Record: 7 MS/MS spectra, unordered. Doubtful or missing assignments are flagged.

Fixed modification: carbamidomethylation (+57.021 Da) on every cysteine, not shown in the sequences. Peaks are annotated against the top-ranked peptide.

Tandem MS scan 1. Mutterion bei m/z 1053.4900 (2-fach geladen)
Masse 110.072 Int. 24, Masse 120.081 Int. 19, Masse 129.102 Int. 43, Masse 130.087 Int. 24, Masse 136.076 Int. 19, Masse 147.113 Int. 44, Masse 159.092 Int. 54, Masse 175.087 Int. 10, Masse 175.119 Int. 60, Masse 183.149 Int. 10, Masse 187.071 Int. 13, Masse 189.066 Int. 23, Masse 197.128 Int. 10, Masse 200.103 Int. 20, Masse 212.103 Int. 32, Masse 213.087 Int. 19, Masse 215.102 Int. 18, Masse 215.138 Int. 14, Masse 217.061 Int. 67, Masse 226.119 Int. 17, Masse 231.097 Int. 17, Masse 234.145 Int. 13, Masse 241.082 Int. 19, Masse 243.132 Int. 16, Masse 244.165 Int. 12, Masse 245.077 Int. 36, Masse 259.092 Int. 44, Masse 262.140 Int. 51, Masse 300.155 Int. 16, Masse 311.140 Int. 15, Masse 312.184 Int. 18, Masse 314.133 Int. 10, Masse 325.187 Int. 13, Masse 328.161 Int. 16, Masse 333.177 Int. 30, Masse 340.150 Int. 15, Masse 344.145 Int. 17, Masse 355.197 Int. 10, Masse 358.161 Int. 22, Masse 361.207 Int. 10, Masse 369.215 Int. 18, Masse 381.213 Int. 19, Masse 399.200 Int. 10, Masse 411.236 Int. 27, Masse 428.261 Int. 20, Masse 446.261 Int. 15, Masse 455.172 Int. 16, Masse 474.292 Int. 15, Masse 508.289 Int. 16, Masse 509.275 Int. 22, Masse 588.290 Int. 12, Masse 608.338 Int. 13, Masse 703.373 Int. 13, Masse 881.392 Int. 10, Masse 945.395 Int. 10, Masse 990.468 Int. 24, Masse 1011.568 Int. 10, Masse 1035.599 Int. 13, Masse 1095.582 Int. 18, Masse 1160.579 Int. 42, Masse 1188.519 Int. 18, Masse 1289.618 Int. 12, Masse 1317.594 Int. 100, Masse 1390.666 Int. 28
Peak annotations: 129.102 [y1-H2O], 130.087 [y1-NH3], 147.113 [y1], 231.097 [a2], 241.082 [b2-H2O], 259.092 [b2], 262.140 [y2], 300.155 [internal EGI], 340.150 [b3-H2O], 344.145 [internal EVD], 358.161 [b3], 361.207 [y3], 455.172 [b4-H2O], 474.292 [y4], 945.395 [b8], 990.468 [y9], 1160.579 [y11], 1289.618 [y12], 1390.666 [y13]
Leading candidate: EEVDELTEGIDNTGELVDK with an M+1 precursor
Conf.: secure
Modifications: none
Share of listed intensity explained: 32%

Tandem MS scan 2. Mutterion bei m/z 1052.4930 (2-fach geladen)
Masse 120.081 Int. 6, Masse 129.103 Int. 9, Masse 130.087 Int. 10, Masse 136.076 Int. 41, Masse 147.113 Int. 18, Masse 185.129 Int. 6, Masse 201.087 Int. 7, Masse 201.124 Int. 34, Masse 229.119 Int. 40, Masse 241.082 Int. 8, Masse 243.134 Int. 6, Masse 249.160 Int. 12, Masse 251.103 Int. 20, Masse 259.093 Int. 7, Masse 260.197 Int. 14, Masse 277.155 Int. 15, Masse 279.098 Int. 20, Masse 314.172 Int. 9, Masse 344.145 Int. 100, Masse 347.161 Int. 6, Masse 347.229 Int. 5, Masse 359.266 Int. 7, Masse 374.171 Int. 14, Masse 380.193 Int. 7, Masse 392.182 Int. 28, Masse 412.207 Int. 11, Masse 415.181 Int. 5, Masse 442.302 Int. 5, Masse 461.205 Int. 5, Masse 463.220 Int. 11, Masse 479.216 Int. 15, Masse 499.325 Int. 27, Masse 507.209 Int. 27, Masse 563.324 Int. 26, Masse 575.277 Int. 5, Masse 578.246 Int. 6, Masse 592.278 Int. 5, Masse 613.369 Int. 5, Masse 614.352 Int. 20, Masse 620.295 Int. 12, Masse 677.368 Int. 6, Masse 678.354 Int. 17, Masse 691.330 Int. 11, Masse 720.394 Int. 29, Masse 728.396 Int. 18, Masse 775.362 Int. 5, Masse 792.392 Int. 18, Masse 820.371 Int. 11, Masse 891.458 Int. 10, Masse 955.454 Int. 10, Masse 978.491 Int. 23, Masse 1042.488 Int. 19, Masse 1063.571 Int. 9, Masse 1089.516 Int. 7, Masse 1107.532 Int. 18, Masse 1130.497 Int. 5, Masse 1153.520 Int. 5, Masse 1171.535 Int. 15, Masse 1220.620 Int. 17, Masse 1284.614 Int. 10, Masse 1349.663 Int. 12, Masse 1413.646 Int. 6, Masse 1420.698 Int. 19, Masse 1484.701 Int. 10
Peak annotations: 129.103 [y1-H2O], 130.087 [y1-NH3], 136.076 [imm(Y)], 147.113 [y1], 185.129 [internal LA], 201.087 [internal AE], 201.124 [a2], 229.119 [b2], 243.134 [internal EL], 249.160 [internal YL-CO], 251.103 [internal SY], 260.197 [y2], 277.155 [internal YL], 279.098 [internal DY], 314.172 [internal LAE], 344.145 [b3], 359.266 [y3], 392.182 [internal LDY], 442.302 [y4-CH4SO], 463.220 [internal DYLA], 479.216 [a4], 499.325 [y5-CH4SO], 507.209 [b4], 563.324 [y5], 614.352 [y6-CH4SO], 620.295 [b5], 678.354 [y6], 691.330 [b6], 728.396 [y7-CH4SO], 775.362 [y7-NH3], 792.392 [y7], 820.371 [b7], 891.458 [y8-CH4SO], 955.454 [y8], 978.491 [y9-CH4SO], 1042.488 [y9], 1107.532 [y10-CH4SO], 1153.520 [y10-H2O], 1171.535 [y10], 1220.620 [y11-CH4SO], 1284.614 [y11], 1349.663 [y12-CH4SO], 1413.646 [y12], 1420.698 [y13-CH4SO], 1484.701 [y13]
Leading candidate: DLDYLAELESYNN(+0.98)GM(+15.99)VLK
Conf.: probable
Close rivals: DLDYLAELESYN(+0.98)NGM(+15.99)VLK - outside chance
Modifications: deamidation on N13 and oxidation on M15
Share of listed intensity explained: 84%

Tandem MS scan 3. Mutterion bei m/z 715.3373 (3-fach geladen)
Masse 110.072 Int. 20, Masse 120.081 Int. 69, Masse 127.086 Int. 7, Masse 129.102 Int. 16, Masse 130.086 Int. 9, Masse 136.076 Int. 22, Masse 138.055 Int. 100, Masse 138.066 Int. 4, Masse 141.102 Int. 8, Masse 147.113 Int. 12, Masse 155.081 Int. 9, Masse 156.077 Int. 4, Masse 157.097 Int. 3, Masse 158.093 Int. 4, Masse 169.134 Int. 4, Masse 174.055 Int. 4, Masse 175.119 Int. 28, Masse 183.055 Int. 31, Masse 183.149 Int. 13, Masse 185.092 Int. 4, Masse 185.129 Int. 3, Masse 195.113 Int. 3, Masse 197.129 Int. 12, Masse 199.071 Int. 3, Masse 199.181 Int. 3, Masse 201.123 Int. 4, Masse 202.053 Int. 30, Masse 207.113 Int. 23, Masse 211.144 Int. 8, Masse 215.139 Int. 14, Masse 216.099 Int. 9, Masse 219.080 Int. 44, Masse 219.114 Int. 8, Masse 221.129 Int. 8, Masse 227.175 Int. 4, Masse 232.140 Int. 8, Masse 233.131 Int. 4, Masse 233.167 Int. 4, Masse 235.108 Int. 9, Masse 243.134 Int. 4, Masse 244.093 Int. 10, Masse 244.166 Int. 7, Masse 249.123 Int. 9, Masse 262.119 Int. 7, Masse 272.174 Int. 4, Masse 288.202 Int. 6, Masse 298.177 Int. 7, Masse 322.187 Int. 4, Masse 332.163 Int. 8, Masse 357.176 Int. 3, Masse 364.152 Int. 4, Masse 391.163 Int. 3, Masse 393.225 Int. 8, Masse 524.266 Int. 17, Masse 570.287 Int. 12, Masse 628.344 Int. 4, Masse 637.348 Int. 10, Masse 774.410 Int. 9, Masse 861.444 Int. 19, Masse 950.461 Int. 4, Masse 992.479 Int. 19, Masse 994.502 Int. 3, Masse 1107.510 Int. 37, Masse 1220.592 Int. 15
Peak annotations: 110.072 [imm(H)], 120.081 [imm(F)], 155.081 [b2-CH4SO], 158.093 [y1-NH3], 175.119 [y1], 219.080 [b2], 322.187 [y2], 332.163 [b3], 357.176 [internal NEI], 391.163 [internal FNE], 393.225 [y3], 524.266 [y4], 637.348 [y5], 774.410 [y6], 861.444 [y7], 992.479 [y8], 1107.510 [y9], 1220.592 [y10]
Leading candidate: AM(+15.99)LTTFNEIDMSHIMAFR
Conf.: secure
Modifications: oxidation on M2
Share of listed intensity explained: 40%
Termini: one end was not made by the enzyme

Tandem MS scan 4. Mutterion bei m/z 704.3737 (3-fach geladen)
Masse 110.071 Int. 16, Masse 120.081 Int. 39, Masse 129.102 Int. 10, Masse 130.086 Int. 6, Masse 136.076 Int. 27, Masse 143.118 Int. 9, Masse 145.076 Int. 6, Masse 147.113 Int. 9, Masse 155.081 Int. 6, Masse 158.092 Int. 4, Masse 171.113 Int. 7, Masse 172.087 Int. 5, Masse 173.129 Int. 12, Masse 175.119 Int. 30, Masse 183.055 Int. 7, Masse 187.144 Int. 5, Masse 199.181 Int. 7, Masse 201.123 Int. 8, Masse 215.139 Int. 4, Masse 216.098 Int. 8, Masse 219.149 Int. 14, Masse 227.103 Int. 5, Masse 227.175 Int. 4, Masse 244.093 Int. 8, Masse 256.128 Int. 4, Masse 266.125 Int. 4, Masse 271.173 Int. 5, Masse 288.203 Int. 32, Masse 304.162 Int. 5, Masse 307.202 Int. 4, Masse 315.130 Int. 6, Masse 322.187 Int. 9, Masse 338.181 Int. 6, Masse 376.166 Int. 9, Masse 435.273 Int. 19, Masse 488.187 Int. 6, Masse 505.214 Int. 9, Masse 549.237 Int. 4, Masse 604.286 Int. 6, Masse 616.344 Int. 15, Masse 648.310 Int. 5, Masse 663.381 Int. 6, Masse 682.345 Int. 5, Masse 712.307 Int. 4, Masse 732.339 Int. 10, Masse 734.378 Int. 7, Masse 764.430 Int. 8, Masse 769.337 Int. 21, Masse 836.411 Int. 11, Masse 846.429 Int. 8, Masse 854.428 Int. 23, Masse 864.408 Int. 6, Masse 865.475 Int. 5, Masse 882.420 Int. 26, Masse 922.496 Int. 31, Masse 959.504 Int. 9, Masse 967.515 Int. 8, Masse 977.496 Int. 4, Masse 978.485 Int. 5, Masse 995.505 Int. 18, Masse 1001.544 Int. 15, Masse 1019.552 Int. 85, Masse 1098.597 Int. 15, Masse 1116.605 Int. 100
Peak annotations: 110.071 [imm(H)], 120.081 [imm(F)], 143.118 [internal GL-CO], 155.081 [internal PG], 158.092 [y1-NH3], 171.113 [internal GL], 175.119 [y1], 187.144 [internal TI-CO], 199.181 [internal LL-CO], 215.139 [internal TI], 227.175 [internal LL], 256.128 [internal PGT], 266.125 [internal QH], 322.187 [y2], 376.166 [b6-H2O++], 435.273 [y3], 663.381 [y5], 764.430 [y6], 769.337 [b6], 854.428 [a7], 864.408 [b7-H2O], 865.475 [y7], 882.420 [b7], 922.496 [y8], 967.515 [a8], 977.496 [b8-H2O], 978.485 [b8-NH3], 995.505 [b8], 1001.544 [y9-H2O], 1019.552 [y9], 1098.597 [y10-H2O], 1116.605 [y10]
Leading candidate: W(+3.99)QQHQGLLPPGTTIDLFR
Conf.: favoured

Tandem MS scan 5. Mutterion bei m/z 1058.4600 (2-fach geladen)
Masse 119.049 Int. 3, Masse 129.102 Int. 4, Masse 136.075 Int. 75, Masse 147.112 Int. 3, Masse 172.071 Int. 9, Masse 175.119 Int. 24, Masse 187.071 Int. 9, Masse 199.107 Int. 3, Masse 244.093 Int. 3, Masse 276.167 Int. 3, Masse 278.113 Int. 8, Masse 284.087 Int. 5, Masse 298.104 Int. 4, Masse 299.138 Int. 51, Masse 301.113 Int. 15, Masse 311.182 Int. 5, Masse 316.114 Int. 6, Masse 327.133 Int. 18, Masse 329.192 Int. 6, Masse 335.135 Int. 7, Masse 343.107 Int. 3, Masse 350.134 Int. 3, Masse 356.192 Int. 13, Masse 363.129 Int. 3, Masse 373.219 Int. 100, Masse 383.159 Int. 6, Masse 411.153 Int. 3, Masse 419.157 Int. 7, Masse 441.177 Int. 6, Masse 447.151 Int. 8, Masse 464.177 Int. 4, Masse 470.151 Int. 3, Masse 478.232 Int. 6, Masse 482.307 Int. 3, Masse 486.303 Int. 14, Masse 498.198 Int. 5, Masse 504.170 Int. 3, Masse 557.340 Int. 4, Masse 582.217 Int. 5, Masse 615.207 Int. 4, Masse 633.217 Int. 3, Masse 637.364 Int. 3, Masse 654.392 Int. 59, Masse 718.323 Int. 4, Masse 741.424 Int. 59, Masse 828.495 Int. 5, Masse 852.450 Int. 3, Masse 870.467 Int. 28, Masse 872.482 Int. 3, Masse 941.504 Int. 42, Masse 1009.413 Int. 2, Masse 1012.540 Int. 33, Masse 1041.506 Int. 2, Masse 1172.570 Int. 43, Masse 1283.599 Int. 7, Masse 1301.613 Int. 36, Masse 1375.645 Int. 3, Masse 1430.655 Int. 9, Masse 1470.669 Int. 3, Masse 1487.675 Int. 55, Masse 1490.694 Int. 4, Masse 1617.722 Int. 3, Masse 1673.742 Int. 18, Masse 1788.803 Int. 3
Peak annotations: 136.075 [imm(Y)], 172.071 [internal NG], 175.119 [y1], 187.071 [internal GE], 199.107 [internal PT], 244.093 [internal GEG], 276.167 [y2], 278.113 [internal YN], 298.104 [internal EGE-H2O], 299.138 [a2], 301.113 [internal NGE], 316.114 [internal EGE], 327.133 [b2], 335.135 [internal YNG], 356.192 [y3-NH3], 373.219 [y3], 441.177 [b3], 464.177 [internal YNGE], 486.303 [y4], 498.198 [b4], 557.340 [y5], 637.364 [y6-NH3], 654.392 [y6], 741.424 [y7], 852.450 [y8-H2O], 870.467 [y8], 941.504 [y9], 1012.540 [y10], 1172.570 [y11], 1283.599 [y12-H2O], 1301.613 [y12], 1430.655 [y13], 1487.675 [y14], 1673.742 [y16]
Leading candidate: YYNGEGEECAAESPALPTR with an M+2 precursor
Conf.: secure
Modifications: only the fixed ones
Share of listed intensity explained: 87%

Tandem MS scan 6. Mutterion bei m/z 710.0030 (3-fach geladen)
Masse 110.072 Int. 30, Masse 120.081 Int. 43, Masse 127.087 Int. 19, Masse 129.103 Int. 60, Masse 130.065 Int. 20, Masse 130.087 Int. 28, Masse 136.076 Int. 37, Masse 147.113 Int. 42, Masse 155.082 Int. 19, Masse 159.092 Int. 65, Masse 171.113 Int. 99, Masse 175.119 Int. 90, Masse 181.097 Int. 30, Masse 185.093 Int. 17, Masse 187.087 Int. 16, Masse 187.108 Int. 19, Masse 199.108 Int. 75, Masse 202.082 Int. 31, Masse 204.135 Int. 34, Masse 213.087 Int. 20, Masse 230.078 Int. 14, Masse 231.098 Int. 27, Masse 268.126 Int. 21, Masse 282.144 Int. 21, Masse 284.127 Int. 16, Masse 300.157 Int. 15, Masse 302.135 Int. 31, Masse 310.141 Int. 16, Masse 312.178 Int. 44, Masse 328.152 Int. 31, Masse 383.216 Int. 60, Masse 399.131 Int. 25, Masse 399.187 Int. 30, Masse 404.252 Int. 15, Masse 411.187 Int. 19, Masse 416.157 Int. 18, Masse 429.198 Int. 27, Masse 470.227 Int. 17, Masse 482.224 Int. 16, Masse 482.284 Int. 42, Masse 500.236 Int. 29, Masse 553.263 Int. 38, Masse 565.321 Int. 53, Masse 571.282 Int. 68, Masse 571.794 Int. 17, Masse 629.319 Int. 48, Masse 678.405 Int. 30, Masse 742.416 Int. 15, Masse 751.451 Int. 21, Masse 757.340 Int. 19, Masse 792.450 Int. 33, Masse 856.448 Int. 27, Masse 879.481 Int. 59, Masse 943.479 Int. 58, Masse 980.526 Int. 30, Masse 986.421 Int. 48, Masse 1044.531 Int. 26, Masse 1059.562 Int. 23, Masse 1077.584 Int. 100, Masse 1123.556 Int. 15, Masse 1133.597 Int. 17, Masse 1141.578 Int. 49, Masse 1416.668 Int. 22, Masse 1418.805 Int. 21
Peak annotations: 110.072 [imm(H)], 159.092 [imm(W)], 171.113 [a2], 175.119 [y1], 181.097 [b2-H2O], 185.093 [internal DP-CO], 199.108 [b2], 202.082 [internal SN], 213.087 [internal DP], 230.078 [internal ND], 231.098 [internal TE], 282.144 [b3-H2O], 284.127 [internal TEA-H2O], 300.157 [b3], 302.135 [internal TEA], 310.141 [internal PTE-H2O], 312.178 [y2], 328.152 [internal PTE], 383.216 [y3], 399.187 [internal PTEA], 411.187 [b4-H2O], 416.157 [internal WND], 429.198 [b4], 470.227 [internal PTEAA], 482.224 [b5-H2O], 482.284 [y4], 500.236 [b5], 553.263 [b6-H2O], 565.321 [y5-CH4SO], 629.319 [y5], 678.405 [y6-CH4SO], 792.450 [y7-CH4SO], 856.448 [y7], 879.481 [y8-CH4SO], 943.479 [y8], 980.526 [y9-CH4SO], 986.421 [b9], 1044.531 [y9], 1077.584 [y10-CH4SO], 1141.578 [y10]
Leading candidate: TPTEAAWNDPTSNLM(+15.99)VAHR with an M+1 precursor
Conf.: probable
Modifications: oxidation on M15
Share of listed intensity explained: 71%

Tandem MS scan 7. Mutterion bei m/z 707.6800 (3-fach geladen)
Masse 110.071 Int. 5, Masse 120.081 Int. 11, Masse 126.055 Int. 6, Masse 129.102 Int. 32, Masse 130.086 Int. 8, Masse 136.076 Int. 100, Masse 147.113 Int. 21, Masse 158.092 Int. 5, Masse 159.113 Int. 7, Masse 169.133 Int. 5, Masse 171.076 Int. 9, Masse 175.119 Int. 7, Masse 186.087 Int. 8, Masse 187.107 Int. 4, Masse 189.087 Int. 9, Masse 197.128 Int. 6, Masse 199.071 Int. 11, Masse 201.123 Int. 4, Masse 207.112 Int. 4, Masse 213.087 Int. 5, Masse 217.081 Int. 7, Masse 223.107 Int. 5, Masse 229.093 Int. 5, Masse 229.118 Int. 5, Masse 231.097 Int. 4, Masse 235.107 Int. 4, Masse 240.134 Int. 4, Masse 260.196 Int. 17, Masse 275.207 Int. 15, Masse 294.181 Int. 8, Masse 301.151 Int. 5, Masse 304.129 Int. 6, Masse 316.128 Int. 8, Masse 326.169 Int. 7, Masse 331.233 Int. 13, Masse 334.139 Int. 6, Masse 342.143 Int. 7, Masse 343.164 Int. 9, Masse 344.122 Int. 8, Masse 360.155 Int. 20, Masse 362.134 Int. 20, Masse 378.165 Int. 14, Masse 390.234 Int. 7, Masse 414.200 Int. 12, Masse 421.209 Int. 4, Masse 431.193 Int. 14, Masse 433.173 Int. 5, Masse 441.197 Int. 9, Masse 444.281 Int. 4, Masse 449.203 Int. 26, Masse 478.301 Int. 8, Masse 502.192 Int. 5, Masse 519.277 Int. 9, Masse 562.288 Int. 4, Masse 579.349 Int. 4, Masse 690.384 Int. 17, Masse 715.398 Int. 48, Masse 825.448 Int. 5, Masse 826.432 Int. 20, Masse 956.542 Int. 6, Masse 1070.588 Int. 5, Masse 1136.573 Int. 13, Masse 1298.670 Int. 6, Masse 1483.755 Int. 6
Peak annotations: 129.102 [y1-H2O], 130.086 [y1-NH3], 136.076 [imm(Y)], 147.113 [y1], 158.092 [internal NA-CO], 169.133 [internal PV-CO], 186.087 [internal NA], 187.107 [y3-NH3++], 189.087 [a2], 197.128 [internal PV], 199.071 [b2-H2O], 201.123 [internal VE-CO], 207.112 [internal YA-CO], 217.081 [b2], 229.093 [internal NN], 229.118 [internal VE], 235.107 [internal YA], 275.207 [y2], 301.151 [internal SVN], 326.169 [internal PVE], 362.134 [b3-H2O], 390.234 [y3], 421.209 [internal YASV], 433.173 [b4-H2O], 441.197 [internal PVED], 519.277 [y4], 715.398 [y6], 825.448 [y7-H2O], 826.432 [y7-NH3], 956.542 [y8], 1070.588 [y9], 1298.670 [y11], 1483.755 [y13]
Leading candidate: ESYASVNANNNIQPVEDKK with an M+1 precursor
Conf.: secure
Modifications: none
Share of listed intensity explained: 59%

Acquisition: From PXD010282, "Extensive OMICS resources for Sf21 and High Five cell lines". The study's record names Spodoptera frugiperda and Trichoplusia ni. Digest: trypsin. The software merged each recognised isotope cluster into one peak at charge 1.